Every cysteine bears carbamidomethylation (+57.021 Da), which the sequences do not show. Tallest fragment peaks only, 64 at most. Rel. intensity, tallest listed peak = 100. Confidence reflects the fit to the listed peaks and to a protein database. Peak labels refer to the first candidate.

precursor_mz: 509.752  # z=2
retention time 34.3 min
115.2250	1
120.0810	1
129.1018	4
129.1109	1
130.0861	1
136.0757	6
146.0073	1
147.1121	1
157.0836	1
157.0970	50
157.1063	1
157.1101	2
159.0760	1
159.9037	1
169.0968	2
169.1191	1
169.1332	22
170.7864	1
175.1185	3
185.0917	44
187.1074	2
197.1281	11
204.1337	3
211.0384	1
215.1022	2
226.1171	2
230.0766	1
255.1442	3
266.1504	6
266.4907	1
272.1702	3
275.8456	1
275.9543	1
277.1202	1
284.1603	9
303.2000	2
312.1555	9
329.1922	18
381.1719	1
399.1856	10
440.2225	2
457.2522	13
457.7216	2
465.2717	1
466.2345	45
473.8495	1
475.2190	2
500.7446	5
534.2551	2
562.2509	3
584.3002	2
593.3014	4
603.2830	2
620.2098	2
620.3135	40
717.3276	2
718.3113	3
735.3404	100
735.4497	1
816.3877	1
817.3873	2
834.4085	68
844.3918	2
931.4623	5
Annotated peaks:
mz,ion
136.0757,immonium Y
157.0970,a_2
157.1063,y_1-H2O
169.1332,internal PV-CO
175.1185,y_1
185.0917,b_2
187.1074,internal VD-CO
197.1281,internal PV
215.1022,internal VD
255.1442,y_2-NH3
266.1504,b_3-H2O
272.1702,y_2
284.1603,b_3
312.1555,internal PVD
329.1922,y_3
381.1719,b_4-H2O
399.1856,b_4
440.2225,y_4-NH3
457.2522,y_4
457.7216,y_8-NH3²⁺
466.2345,y_8²⁺
475.2190,internal PVDY
500.7446,precursor-H2O²⁺
534.2551,a_5
562.2509,b_5
603.2830,y_5-NH3
620.3135,y_5
717.3276,y_6-H2O
718.3113,y_6-NH3
735.3404,y_6
817.3873,y_7-NH3
834.4085,y_7
931.4623,y_8
Peptide matches:
  SPVDYQGPR: near certain
PTMs: none
Formula: C44H67N13O15
Calculated monoisotopic mass: 1017.4880 Da
Explained intensity: 91%
Cleavages seen: 8 of 8
Observed mass: 1017.489 Da
Order taken from the database: none

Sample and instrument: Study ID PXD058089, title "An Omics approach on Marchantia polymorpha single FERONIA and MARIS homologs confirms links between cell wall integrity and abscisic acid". Source organism: Marchantia polymorpha. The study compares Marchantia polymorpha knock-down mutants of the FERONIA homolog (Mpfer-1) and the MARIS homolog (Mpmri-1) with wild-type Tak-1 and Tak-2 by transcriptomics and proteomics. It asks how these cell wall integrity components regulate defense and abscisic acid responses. Conditions of this sample: run type: fraction series; material: thallus with rhizoids; pooled conditions: Tak-1, Tak-2, Mpfer-1, Mpmri-1; extract: strong cation exchange fractionation; fraction: SCX fraction 6. Protein digestion was performed with trypsin. For these measurements the instrument was Q Exactive Plus and fragmentation was done by HCD.